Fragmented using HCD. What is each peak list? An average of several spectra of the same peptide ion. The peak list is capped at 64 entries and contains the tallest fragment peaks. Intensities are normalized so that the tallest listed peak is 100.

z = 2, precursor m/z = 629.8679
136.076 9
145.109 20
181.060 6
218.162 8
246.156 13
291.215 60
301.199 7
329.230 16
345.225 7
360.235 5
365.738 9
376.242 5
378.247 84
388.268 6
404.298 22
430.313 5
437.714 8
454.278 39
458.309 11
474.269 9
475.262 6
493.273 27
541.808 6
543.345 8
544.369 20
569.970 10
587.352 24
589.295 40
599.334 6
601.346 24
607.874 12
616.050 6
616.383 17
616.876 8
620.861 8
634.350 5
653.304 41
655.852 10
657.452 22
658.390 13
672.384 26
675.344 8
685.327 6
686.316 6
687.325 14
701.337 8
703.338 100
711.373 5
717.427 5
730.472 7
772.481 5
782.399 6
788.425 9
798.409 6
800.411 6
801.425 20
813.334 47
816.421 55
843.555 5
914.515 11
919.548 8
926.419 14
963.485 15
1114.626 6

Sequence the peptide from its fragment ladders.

Neutral mass 1257.721 Da (precursor m/z 629.8679, 2+).

y series from the C-terminal end, starting value H2O + H+ (19.018):
y1 291.215: +272.197 = K(+144.10)
y2 454.278: +163.063 = Y
y3 601.346: +147.068 = F
y4 672.384: +71.038 = A
y5 801.425: +129.041 = E
y6 914.515: +113.090 = L/I
Difference between MH+ and the last y ion: 344.21 = a mass that would fit L/I + S, or T + V, after taking off the terminal +144.10

b ladder, starting at 1.007 for a proton, read from the N-terminus:
b1 246.156: +245.149 = T with the terminal +144.10
b2 345.225: +99.069 = V
b3 458.309: +113.084 = L/I
b4 587.352: +129.043 = E
b5 658.390: +71.038 = A
Spacing between the final b ion and MH+ minus water: 582.33 = residues not identified by this step

Answer: the peptide is [iTRAQ4plex]-TVIEAFYK[iTRAQ4plex], with calculated mass 1257.721 Da. Caveat: nothing in these steps tells L from I.

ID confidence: secure, 99%
Peak assignments:
m/z 136.08: Y immonium
m/z 145.11: intact tag
m/z 218.16: a1
m/z 246.16: b1
m/z 291.22: y1
m/z 345.23: b2
m/z 430.31: a3
m/z 454.28: y2
m/z 458.31: b3
m/z 587.35: b4
m/z 601.35: y3
m/z 620.86: precursor-H2O(2+)
m/z 658.39: b5
m/z 672.38: y4
m/z 801.43: y5
m/z 914.52: y6